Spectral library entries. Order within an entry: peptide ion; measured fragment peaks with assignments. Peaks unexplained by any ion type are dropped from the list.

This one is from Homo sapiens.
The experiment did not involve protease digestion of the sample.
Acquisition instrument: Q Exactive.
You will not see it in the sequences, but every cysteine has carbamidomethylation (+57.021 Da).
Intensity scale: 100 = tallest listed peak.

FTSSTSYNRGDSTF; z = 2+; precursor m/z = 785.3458
pico 1321.57 intens. 68 [y12]
pico 1234.54 intens. 39 [y11]
pico 1217.51 intens. 19 [y11-NH3]
pico 1216.53 intens. 23 [b11]
pico 1046.45 intens. 100 [y9]
pico 959.42 intens. 35 [y8]
pico 796.36 intens. 31 [y7]
pico 318.15 intens. 38 [b3-H2O]
pico 267.13 intens. 11 [y2]
pico 249.12 intens. 47 [b2]
pico 231.11 intens. 42 [b2-H2O]
pico 221.13 intens. 77 [a2]
pico 175.07 intens. 11 [SS internal]
pico 166.09 intens. 17 [y1]
pico 136.08 intens. 9 [immonium Y]
Certainty: 99%